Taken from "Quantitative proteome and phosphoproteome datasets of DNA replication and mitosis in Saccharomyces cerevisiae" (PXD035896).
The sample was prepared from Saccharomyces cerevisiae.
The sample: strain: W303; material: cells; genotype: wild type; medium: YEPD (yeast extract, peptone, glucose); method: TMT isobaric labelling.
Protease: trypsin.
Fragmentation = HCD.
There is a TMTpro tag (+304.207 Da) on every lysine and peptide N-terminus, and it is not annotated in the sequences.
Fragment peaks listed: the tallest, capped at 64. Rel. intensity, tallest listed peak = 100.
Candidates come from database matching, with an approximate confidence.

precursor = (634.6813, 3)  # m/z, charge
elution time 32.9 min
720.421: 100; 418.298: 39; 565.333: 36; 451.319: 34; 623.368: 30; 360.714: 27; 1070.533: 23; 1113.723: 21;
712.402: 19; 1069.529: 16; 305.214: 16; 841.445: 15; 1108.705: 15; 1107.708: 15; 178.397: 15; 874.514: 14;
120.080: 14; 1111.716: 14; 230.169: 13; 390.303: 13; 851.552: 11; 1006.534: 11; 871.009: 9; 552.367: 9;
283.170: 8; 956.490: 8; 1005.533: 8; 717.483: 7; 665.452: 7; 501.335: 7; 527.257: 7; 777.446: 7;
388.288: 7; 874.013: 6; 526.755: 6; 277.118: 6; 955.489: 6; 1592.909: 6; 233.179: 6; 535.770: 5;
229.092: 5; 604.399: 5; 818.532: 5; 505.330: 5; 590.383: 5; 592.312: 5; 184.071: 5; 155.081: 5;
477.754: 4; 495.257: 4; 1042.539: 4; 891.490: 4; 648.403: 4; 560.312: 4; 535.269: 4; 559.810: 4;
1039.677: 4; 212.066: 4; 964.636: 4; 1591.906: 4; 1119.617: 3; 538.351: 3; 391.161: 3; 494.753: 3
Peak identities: y1 (451.319); y3 (623.368); y4 (720.421); y4++ (360.714); b1 (418.298); b2 (565.333); b3 (712.402); b4 (841.445); b5 (955.489); b6 (1069.529); b2-CH4SO (501.335); b3-CH4SO (648.403); b4-CH4SO (777.446); b5-CH4SO (891.490); b6-CH4SO (1005.533); a1 (390.303); int(PG) (155.081); int(NN) (229.092); int(FE) (277.118); int(FEN) (391.161); F immonium (120.080); whole tag (305.214)
Best candidate: IM(+15.99)FENNIPGDK, probability 99%
PTMs: oxidation on M2 | Molecular formula: C72[13C]14H138N16[15N]4O25S | Calculated mass: 1901.0214 Da | Share of listed intensity explained: 56% | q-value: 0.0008 | Protein match: Small ribosomal subunit protein bS21m (MRP21, P38175) | Species: Saccharomyces cerevisiae | Precursor neutral mass: 1901.022 Da